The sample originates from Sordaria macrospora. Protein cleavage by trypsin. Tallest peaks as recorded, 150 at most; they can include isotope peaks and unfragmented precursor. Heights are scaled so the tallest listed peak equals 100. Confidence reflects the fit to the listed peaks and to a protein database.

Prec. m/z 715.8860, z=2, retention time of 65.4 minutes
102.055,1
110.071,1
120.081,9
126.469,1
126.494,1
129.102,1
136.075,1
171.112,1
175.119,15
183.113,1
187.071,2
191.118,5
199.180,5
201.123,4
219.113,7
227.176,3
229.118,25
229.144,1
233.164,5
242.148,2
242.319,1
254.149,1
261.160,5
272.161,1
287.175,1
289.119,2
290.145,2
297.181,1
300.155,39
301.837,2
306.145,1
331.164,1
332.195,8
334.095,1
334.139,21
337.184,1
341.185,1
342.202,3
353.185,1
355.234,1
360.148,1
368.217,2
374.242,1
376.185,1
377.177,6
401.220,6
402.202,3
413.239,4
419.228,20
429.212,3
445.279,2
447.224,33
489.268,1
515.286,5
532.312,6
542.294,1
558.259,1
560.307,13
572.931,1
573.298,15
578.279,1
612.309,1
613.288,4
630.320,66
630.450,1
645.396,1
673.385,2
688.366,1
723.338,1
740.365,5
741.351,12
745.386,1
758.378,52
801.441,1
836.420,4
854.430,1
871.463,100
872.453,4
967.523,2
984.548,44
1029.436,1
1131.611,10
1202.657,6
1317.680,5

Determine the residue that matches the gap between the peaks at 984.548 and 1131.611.
That is a gap of 147.063, so it matches phenylalanine (F) (residue mass 147.068).

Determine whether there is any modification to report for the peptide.
No, none to report.

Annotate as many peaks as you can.
120.081: imm(F); 175.119: y1; 187.071: int DA; 191.118: int AF-CO; 199.180: int IL-CO; 201.123: a2; 219.113: int AF; 227.176: int IL; 229.118: b2; 233.164: int FI-CO; 242.148: int LQ; 254.149: int GPV; 261.160: int FI; 272.161: a3; 290.145: y2; 300.155: b3; 332.195: int AFI; 334.139: int DAF; 355.234: int ILQ; 360.148: y3-NH3; 374.242: int FIL; 377.177: y3; 419.228: a4; 429.212: b4-H2O; 445.279: int AFIL; 447.224: b4; 532.312: a5; 542.294: b5-H2O; 560.307: b5; 573.298: y5; 612.309: y6-H2O; 613.288: y6-NH3; 630.320: y6; 645.396: a6; 673.385: b6; 740.365: y7-H2O; 741.351: y7-NH3; 758.378: y7; 854.430: y8-NH3; 871.463: y8; 967.523: y9-NH3; 984.548: y9; 1131.611: y10; 1202.657: y11; 1317.680: y12

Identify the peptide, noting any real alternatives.
IDAFILQGPVSDR, 99%

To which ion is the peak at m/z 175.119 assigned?
m/z 175.119 is labelled y1, which refers to the last residue (R), charge 1+.